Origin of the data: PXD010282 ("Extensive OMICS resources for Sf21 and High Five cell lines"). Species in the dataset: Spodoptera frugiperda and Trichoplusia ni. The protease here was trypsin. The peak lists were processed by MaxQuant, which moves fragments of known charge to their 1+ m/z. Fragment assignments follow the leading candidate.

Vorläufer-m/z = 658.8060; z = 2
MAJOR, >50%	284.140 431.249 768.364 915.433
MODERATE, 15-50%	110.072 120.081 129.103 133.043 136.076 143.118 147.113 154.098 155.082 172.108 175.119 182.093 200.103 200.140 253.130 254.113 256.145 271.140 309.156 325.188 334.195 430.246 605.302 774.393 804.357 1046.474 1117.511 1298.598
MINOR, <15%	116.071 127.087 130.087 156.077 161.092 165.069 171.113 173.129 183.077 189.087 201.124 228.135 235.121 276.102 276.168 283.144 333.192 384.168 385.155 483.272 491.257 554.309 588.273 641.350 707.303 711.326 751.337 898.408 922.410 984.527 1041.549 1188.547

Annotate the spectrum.
mz,ion
175.12,y1 +R
491.26,y4 +STQ
605.30,y5 +N
768.36,y6 +Y
915.43,y7 +F
1046.47,y8 +M
1117.51,y9 +A
1188.55,y10 +A
200.10,b2 +QA
271.14,b3 +A
588.27,y5-NH3
751.34,y6-NH3
898.41,y7-NH3
182.09,b2-H2O
183.08,b2-NH3
253.13,b3-H2O
254.11,b3-NH3
384.17,b4-H2O
385.16,b4-NH3
172.11,a2
120.08,F immonium
136.08,Y immonium

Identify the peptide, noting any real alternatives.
{"QAAMFYNSTQR": "99%"}

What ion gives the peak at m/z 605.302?
mz=605.302; ion=y5; description=the last 5 residues (NSTQR), charge 1+

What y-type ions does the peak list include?
y1, y4, y5, y6, y7, y8, y9 and y10.

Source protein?
Sialin (LOC118282223, A0A9R0DLB6, Spodoptera frugiperda), residues 14 to 24 (not unique: other genes encoding it, 1).

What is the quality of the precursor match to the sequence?
Theoretical m/z 658.8062; mass error -0.4 ppm.